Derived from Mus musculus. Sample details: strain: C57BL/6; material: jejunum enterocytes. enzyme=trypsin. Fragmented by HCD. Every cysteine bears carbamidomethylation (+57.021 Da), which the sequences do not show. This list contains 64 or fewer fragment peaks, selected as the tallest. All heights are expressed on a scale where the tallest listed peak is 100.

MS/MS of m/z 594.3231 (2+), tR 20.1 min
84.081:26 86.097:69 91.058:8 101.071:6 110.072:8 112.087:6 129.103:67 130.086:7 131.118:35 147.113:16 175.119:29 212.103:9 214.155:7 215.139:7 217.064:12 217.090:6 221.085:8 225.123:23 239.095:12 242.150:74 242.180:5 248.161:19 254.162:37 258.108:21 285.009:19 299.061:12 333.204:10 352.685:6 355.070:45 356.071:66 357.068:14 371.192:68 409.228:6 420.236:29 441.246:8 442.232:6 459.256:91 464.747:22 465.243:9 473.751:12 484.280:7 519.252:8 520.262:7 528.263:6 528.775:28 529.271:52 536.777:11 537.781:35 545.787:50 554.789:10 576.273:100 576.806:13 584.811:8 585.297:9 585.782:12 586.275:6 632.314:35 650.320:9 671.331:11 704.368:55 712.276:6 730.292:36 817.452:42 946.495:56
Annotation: {"175.119": "y1", "519.252": "y4", "576.273": "y5", "704.368": "y6", "352.685": "y6(2+)", "817.452": "y7", "409.228": "y7(2+)", "946.495": "y8", "473.751": "y8(2+)", "537.781": "y9(2+)", "242.150": "b2", "371.192": "b3", "484.280": "b4", "464.747": "y8-H2O(2+)", "465.243": "y8-NH3(2+)", "528.775": "y9-H2O(2+)", "529.271": "y9-NH3(2+)", "225.123": "b2-NH3", "214.155": "a2", "258.108": "internal-QE", "84.081": "immonium K-NH3", "86.097": "immonium L/I", "101.071": "immonium Q", "112.087": "immonium R-NH3"}
Putative peptide: IQELKGSQER (99%)
Modifications: none
Theoretical neutral mass: 1186.6306 Da
Mass error: +0.9 ppm
Cleavages seen: 7 of 9
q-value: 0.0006
Organism: Mus musculus
Neutral mass: 1186.632 Da
Residues whose order the peaks leave open: S7-E9